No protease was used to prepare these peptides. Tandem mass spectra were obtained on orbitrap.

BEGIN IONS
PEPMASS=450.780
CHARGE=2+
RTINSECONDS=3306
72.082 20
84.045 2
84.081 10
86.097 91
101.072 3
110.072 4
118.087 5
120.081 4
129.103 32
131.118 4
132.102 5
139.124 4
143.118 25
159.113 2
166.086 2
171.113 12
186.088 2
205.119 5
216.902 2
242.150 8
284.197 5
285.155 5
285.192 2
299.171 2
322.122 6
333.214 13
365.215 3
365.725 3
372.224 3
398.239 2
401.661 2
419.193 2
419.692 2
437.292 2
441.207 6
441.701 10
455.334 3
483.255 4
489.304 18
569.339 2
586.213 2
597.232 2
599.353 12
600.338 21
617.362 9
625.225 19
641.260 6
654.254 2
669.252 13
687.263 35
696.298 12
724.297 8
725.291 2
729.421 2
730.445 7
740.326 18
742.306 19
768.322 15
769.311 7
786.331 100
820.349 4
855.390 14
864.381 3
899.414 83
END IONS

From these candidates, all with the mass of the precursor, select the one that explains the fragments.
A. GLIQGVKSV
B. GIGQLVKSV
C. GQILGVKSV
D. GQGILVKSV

Option A: GLIQGVKSV.

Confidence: 99%
Fragment matches:
* 118.087 = y1
* 205.119 = y2
* 333.214 = y3
* 489.304 = y5
* 617.362 = y6
* 730.445 = y7
* 365.725 = y7++
* 171.113 = b2
* 284.197 = b3
* 599.353 = y6-H2O
* 600.338 = y6-NH3
* 143.118 = a2
* 285.155 = int. QGV
* 285.192 = int. GVK
* 299.171 = int. IQG
* 372.224 = int. GVKS
* 398.239 = int. IQGV
* 72.082 = imm(V)
* 84.045 = imm(Q-NH3)
* 84.081 = imm(K-NH3)
* 86.097 = imm(L/I)
* 101.072 = imm(Q)